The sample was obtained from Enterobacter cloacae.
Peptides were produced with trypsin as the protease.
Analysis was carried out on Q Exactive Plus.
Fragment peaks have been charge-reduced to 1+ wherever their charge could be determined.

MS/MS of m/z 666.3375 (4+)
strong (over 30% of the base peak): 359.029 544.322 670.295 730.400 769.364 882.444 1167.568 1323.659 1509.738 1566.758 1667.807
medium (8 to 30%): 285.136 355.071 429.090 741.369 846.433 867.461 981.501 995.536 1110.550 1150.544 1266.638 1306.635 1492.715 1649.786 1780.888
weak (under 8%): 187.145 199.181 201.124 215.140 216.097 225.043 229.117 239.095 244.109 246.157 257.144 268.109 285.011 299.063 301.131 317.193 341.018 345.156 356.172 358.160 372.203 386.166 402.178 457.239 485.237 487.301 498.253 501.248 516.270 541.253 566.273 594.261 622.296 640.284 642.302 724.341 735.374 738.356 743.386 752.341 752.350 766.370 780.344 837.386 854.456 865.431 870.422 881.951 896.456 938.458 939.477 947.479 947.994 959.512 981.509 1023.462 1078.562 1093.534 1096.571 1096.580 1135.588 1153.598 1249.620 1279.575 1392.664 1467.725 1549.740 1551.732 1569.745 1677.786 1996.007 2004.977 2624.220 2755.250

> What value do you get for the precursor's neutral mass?
In daltons, 2661.321, from (m/z − 1.00728) × 4.

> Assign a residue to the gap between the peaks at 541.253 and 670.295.
Delta = 129.042; match: glutamate (E) (residue mass 129.043).

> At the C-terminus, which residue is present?
R, that is, arginine.

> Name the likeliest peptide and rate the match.
FHAGQEVLLTGWGVGENHWGGLAAR
Assignment confidence: 0.99

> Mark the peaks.
187.15,int. LT-CO
201.12,int. EV-CO
215.14,int. LT
229.12,int. EV
244.11,int. GW
246.16,y2
285.14,b2
301.13,int. GWG
317.19,y3
345.16,int. TGW
356.17,b3
386.17,int. AGQE
402.18,int. TGWG
487.30,y5
541.25,b5
544.32,y6
642.30,a6
670.30,b6
730.40,y7
741.37,a7
752.34,b7-NH3
769.36,b7
854.46,a8
867.46,y8
881.95,y17-H2O(2+)
882.44,b8
981.50,y9
995.54,b9
1078.56,b10-H2O
1096.58,b10
1110.55,y10
1135.59,b11-H2O
1150.54,y11-NH3
1153.60,b11
1167.57,y11
1249.62,y12-NH3
1266.64,y12
1306.64,y13-NH3
1323.66,y13
1492.72,y14-NH3
1509.74,y14
1549.74,y15-NH3
1566.76,y15
1649.79,y16-H2O
1667.81,y16
1780.89,y17